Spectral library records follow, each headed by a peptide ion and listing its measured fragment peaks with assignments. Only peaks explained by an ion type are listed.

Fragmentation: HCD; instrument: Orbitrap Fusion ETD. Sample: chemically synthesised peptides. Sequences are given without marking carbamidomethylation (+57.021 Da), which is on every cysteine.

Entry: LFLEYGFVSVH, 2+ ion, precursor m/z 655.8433
```text
{110.071, 83} imm. H
{120.081, 502} imm. F
{136.076, 97} imm. Y
{156.077, 336} y1
{215.139, 188} int LE-CO
{233.165, 1000} a2
{243.134, 273} int LE
{255.145, 122} y2
{261.159, 931} b2
{342.177, 303} y3
{368.160, 46} int YGF
{374.243, 144} b3
{390.201, 94} int FLE
{406.199, 76} int LEY
{441.245, 156} y4
{467.231, 39} int YGFV
{475.291, 38} a4
{503.288, 61} b4
{553.257, 34} int FLEY
{588.312, 90} y5
{645.335, 340} y6
{808.398, 551} y7
{919.427, 116} y8-H2O
{937.440, 333} y8
{1050.526, 431} y9
{1197.601, 83} y10
```
Estimated confidence: 0.99

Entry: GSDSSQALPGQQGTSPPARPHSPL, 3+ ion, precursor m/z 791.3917
```text
{101.070, 31} imm. Q
{203.065, 27} int SD
{216.097, 27} int SQ
{242.076, 44} b3-H2O
{260.087, 32} b3
{283.139, 122} int PGQ
{287.134, 61} int SQA
{329.108, 29} b4-H2O
{347.118, 52} b4
{353.702, 29} y6(2+)
{374.168, 46} int SSQA
{411.197, 90} int PGQQ
{416.140, 25} b5-H2O
{434.149, 34} b5
{437.747, 30} y8(2+)
{486.273, 245} y9(2+)
{529.789, 27} y10(2+)
{544.196, 24} b6-H2O
{562.208, 33} b6
{569.269, 28} int PGQQGT
{615.234, 72} b7-H2O
{616.228, 31} b7-NH3
{633.247, 78} b7
{664.338, 41} y13-NH3(2+)
{672.856, 24} y13(2+)
{706.398, 279} y6
{728.321, 74} b8-H2O
{729.313, 33} b8-H2O iso1
{746.327, 83} b8
{765.394, 46} y15(2+)
{777.437, 28} y7
{804.917, 117} y16-H2O(2+)
{805.411, 192} y16-NH3(2+)
{813.920, 1000} y16(2+)
{861.454, 25} y17-H2O(2+)
{870.462, 183} y17(2+)
{874.487, 165} y8
{905.985, 53} y18(2+)
{961.508, 32} y19-NH3(2+)
{971.540, 588} y9
{1058.574, 169} y10
{1159.613, 55} y11
{1216.635, 143} y12
{1344.705, 51} y13
```
Estimated confidence: 0.98

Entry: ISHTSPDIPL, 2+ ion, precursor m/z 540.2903
```text
{110.071, 40} imm. H
{211.143, 39} y2-H2O
{213.087, 12} int PD
{229.154, 1000} y2
{320.171, 14} b3-H2O
{338.181, 35} b3
{369.674, 14} b7(2+)
{413.177, 12} int SHTS
{439.230, 50} b4
{508.248, 77} b5-H2O
{526.262, 95} b5
{623.312, 14} b6
{710.343, 12} a7
{720.332, 41} b7-H2O
{738.340, 223} b7
{823.430, 109} a8
{833.413, 108} b8-H2O
{851.424, 303} b8
```
Estimated confidence: 0.99

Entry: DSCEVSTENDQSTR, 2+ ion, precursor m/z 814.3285
```text
{133.043, 57} imm. C(cam)
{290.079, 143} int CE
{345.086, 132} b3-H2O
{363.099, 57} b3
{389.147, 76} int CEV
{492.142, 265} b4
{591.206, 49} b5
{606.288, 53} y5
{720.326, 169} y6
{849.368, 140} y7
{950.419, 196} y8
{1037.444, 1000} y9
{1136.520, 263} y10
{1265.563, 62} y11
```
Estimated confidence: 0.99

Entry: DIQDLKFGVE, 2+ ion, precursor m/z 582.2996
```text
{101.071, 111} imm. Q
{102.055, 37} imm. E
{120.081, 122} imm. F
{129.102, 187} int GV-CO
{130.050, 60} y1-H2O
{148.060, 271} y1
{157.096, 16} int GV
{177.102, 18} int FG-CO
{201.123, 1000} a2
{205.097, 39} int FG
{229.118, 229} b2
{244.092, 104} int QD
{247.128, 51} y2
{304.165, 67} int FGV
{357.174, 109} b3
{432.261, 85} int KFGV
{451.218, 72} y4
{459.239, 401} b8(2+)
{468.243, 80} y8(2+)
{472.202, 127} b4
{485.270, 17} int QDLK
{504.281, 48} int DLKF
{561.301, 48} y5-H2O
{579.315, 226} y5
{585.281, 47} b5
{674.381, 46} y6-H2O
{692.398, 170} y6
{789.414, 38} y7-H2O
{807.424, 309} y7
{860.459, 65} b7
{900.449, 17} b8-NH3
{917.470, 158} b8
{918.457, 258} y8-NH3
{935.485, 248} y8
{1016.530, 35} b9
```
Estimated confidence: 0.99

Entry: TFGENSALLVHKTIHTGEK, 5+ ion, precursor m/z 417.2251
```text
{102.055, 153} imm. E
{110.071, 793} imm. H
{120.081, 1000} imm. F
{129.102, 825} y1-H2O
{130.086, 302} y1-NH3
{147.113, 558} y1
{157.133, 300} int AL-CO
{159.076, 231} int SA
{185.128, 80} int AL
{187.071, 187} int GE
{199.180, 300} int LL-CO
{221.128, 592} a2
{227.174, 154} int LL
{237.134, 208} int VH
{249.124, 208} b2
{251.149, 89} int IH
{266.160, 187} int HK
{301.115, 86} int GEN
{306.148, 160} b3
{383.884, 157} y10(3+)
{421.578, 88} y11(3+)
{434.224, 244} y4
{457.255, 89} y8(2+)
{459.274, 290} y12(3+)
{516.782, 195} y9-H2O(2+)
{525.787, 633} y9(2+)
{575.322, 305} y10(2+)
{631.863, 362} y11(2+)
{767.401, 83} y7-H2O
{785.416, 302} y7
{913.512, 197} y8
```
Estimated confidence: 0.99